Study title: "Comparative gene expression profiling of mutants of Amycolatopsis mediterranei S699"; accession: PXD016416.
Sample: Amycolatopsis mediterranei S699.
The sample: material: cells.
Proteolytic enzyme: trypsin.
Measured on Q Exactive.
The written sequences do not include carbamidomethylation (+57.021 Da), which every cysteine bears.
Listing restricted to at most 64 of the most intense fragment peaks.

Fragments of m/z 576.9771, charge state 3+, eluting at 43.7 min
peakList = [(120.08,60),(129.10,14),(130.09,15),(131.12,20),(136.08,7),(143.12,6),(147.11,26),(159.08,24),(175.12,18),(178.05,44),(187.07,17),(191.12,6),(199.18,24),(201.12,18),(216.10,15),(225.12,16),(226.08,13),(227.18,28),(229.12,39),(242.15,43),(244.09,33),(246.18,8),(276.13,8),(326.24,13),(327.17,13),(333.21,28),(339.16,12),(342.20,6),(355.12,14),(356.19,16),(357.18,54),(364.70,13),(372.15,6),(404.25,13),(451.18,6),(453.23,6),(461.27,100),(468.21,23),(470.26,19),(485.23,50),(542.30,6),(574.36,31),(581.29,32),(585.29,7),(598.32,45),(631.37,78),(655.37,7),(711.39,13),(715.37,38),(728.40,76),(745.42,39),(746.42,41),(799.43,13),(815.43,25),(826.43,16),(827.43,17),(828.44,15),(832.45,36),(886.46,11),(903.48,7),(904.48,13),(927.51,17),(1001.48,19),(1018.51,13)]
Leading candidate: LQNELLDASNGLGASVK
Match confidence: firm, 99%
Runners-up: n/a
Formula: C73H125N21O27; Theoretical neutral mass: 1727.9054 Da; Precursor mass error: +2.4 ppm; Backbone bonds with an ion: 15 of 16; Source protein: Small ribosomal subunit protein uS7 (rpsG, A0A9R0U656); Protein positions: 120-136; Organism: Amycolatopsis mediterranei; Neutral mass: 1727.909 Da; Order not fixed by the main ion series: L1-Q2
Annotation: 129.10 (y1-H2O), 130.09 (y1-NH3), 147.11 (y1), 159.08 (int. AS), 187.07 (int. DA), 199.18 (int. LL-CO), 201.12 (int. LD-CO), 216.10 (int. GAS), 225.12 (b2-NH3), 226.08 (int. NE-H2O), 227.18 (int. LL), 229.12 (int. LD), 242.15 (b2), 244.09 (int. NE), 246.18 (y2), 333.21 (y3), 339.16 (b3-NH3), 342.20 (int. LLD), 356.19 (b3), 357.18 (int. NEL), 364.70 (y8-NH3²⁺), 372.15 (int. QNE), 404.25 (y4), 461.27 (y5), 468.21 (b4-NH3), 470.26 (int. NELL), 485.23 (b4), 574.36 (y6), 581.29 (b5-NH3), 598.32 (b5), 631.37 (y7), 711.39 (b6), 728.40 (y8-NH3), 745.42 (y8), 815.43 (y9-NH3), 826.43 (b7), 827.43 (b7 iso1), 832.45 (y9), 886.46 (y10-NH3), 903.48 (y10), 1001.48 (y11-NH3), 1018.51 (y11)